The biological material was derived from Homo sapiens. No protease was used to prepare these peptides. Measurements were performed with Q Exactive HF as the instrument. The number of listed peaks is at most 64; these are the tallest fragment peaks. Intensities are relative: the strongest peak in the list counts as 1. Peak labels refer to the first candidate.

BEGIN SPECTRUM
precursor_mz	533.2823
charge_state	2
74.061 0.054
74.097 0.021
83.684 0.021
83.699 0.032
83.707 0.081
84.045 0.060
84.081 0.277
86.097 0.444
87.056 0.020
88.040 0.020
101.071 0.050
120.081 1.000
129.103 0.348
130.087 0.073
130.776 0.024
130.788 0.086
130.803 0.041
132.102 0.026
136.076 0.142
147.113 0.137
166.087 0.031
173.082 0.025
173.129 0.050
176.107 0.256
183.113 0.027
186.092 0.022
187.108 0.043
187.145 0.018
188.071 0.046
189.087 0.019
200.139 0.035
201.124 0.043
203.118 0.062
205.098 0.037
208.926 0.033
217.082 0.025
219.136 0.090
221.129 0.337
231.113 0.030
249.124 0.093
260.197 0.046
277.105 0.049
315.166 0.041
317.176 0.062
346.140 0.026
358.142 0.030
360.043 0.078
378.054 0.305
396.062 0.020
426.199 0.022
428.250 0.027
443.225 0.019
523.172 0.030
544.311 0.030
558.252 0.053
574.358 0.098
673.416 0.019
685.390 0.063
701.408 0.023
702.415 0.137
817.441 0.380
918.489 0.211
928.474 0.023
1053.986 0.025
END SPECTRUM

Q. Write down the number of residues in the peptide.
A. Length: 9 residues.

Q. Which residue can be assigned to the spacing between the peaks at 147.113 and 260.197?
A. The gap amounts to 113.084; the matching residue is leucine or isoleucine (L/I) at residue mass 113.084.

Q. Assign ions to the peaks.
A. y(1) at 147.113; y(2) at 260.197; y(5) at 574.358; y(6) at 702.415; y(7) at 817.441; y(8) at 918.489; b(2) at 249.124; y(1)-H2O at 129.103; y(1)-NH3 at 130.087; y(6)-NH3 at 685.390; b(2)-H2O at 231.113; b(3)-H2O at 346.140; a(2) at 221.129; int TD-CO at 189.087; int TD at 217.082; int SNL at 315.166; int SNLI at 428.250; int QSNL at 443.225; Imm-T at 74.061; Imm-Q-NH3 at 84.045; Imm-K-NH3 at 84.081; Imm-L/I at 86.097; Imm-N at 87.056; Imm-D at 88.040; Imm-Q at 101.071; Imm-F at 120.081

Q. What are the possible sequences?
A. FTDQSNLIK
ID confidence: 99%

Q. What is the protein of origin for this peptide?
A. Zinc finger protein 41 (ZNF41, P51814), residues 574 to 582.

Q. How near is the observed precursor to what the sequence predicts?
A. Against the calculated m/z of 533.2824, the error is -0.2 ppm.